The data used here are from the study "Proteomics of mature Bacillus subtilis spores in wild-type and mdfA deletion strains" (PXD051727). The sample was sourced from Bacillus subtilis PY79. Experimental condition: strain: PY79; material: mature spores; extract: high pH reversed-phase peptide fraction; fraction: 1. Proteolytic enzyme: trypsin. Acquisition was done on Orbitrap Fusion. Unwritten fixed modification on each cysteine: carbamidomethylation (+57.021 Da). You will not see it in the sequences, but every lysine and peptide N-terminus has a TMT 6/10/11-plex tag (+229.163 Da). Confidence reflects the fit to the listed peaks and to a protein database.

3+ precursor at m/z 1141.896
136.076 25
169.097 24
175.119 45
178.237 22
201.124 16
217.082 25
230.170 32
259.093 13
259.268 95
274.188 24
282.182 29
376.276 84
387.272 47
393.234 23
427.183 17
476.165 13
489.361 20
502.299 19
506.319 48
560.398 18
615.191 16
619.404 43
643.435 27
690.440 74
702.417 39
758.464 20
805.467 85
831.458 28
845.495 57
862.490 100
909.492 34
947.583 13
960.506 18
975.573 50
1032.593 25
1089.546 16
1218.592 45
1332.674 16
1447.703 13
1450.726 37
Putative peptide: YLLAN(+0.98)GLGSDTDIAVQDDIEEEESLDIVR isolated at M+1
Estimated confidence: 0.50
Runners-up: YLLAN(+0.98)GLGSDTDIAVQ(+0.98)DDIEEEESLDIVR (0.35)
The extra dalton could be deamidation or an isotope peak.
Organism: Bacillus subtilis
Annotated peaks under the best match: 136.076 (immonium Y), 175.119 (y1), 201.124 (internal-SL), 217.082 (internal-DT), 230.170 (cleaved tag), 259.093 (internal-EE), 274.188 (y2), 387.272 (y3), 393.234 (b1), 502.299 (y4), 506.319 (b2), 619.404 (b3), 690.440 (b4), 702.417 (y6), 805.467 (b5), 831.458 (y7), 862.490 (b6), 947.583 (a7), 960.506 (y8), 975.573 (b7), 1032.593 (b8), 1089.546 (y9), 1218.592 (y10), 1450.726 (b12)